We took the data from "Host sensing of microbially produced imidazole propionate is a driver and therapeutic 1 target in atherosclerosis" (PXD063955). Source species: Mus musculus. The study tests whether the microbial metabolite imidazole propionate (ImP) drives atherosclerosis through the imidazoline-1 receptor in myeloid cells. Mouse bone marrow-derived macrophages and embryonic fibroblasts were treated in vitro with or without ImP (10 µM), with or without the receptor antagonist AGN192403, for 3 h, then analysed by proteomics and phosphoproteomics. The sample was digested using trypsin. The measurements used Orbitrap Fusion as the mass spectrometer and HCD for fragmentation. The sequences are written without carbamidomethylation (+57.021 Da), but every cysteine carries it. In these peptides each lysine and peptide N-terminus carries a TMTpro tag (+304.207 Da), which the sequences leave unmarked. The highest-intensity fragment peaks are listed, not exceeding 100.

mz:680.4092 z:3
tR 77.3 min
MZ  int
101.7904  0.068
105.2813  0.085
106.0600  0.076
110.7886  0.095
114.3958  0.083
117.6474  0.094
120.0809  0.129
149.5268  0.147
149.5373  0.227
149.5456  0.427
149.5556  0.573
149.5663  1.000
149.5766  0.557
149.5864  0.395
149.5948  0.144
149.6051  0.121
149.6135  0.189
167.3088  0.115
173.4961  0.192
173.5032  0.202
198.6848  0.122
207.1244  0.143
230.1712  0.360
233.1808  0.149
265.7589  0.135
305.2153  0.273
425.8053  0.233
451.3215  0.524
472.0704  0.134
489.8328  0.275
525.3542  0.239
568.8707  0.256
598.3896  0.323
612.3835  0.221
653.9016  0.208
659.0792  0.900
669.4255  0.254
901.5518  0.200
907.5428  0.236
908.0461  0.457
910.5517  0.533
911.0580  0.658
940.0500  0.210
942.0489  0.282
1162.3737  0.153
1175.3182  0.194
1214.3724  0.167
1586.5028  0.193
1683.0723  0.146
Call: KIQASSM[+15.9949]AFK
Estimated confidence: 99%
Modified residues: oxidation on M7; Formula: C73[13C]21H158N16[15N]6O24S; Intensity explained: 28%; Bonds covered: 8 of 9; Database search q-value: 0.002; Source protein: Transgelin-2 (Tagln2, Q9WVA4); Position in protein: 79-88; Species: Mus musculus; Order not shown by the fragments: K1-I2
Peak annotations: y1 = 451.3215; y2 = 598.3896; y3 = 669.4255; b2^2 = 425.8053; b3^2 = 489.8328; b4^2 = 525.3542; b5^2 = 568.8707; b6^2 = 612.3835; parent-64^3 = 659.0792; imm F = 120.0809; tag ion = 305.2153